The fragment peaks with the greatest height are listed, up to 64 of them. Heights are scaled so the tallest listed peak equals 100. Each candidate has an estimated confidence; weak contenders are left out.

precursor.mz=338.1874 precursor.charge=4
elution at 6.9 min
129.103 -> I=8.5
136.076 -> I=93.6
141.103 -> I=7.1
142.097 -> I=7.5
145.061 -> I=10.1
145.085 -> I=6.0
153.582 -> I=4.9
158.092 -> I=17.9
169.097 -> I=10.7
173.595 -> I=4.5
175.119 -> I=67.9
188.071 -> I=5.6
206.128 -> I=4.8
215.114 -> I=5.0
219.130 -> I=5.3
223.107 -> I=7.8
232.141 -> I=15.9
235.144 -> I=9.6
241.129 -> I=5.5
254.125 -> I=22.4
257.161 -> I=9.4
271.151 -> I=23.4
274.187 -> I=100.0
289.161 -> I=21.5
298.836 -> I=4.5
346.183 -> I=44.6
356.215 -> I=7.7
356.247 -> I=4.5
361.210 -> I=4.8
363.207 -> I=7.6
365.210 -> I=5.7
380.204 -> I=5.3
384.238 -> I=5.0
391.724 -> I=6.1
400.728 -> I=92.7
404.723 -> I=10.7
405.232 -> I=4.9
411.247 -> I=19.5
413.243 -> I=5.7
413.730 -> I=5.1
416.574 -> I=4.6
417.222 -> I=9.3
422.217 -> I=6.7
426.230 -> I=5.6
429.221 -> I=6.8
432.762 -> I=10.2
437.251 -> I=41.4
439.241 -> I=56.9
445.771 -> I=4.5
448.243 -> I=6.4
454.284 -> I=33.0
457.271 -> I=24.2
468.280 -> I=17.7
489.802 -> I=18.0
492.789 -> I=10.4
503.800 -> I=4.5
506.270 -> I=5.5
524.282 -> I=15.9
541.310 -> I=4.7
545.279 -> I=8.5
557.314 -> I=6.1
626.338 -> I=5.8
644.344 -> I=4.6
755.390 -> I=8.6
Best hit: SGQRKPATSYVR (confident)
Molecular formula: C57H96N20O18 | Calculated monoisotopic mass: 1348.7211 Da | Explained intensity: 42% | Bonds covered: 8 of 11 | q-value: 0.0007 | Protein: Large ribosomal subunit protein eL28 (Rpl28, P41105) | Protein positions: 68-79 | Neutral mass: 1348.720 Da
Ion assignments: y1 = 175.119; y2 = 274.187; y3 = 437.251; y3++ = 219.130; y4 = 524.282; b2 = 145.061; b4 = 429.221; b4++ = 215.114; b5 = 557.314; b7++ = 363.207; b8++ = 413.730; y1-NH3 = 158.092; y2-NH3 = 257.161; y4-H2O = 506.270; b8-H2O++ = 404.723; b9-H2O++ = 448.243; PA-CO internal = 141.103; PA internal = 169.097; immonium Y = 136.076

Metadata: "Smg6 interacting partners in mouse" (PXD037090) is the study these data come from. Species: Mus musculus. The sample: material: testis lysate; treatment: control immunoprecipitation with rabbit IgG. Digested with trypsin. The peptide ions were fragmented by HCD; the mass spectrometer was LTQ Orbitrap Elite.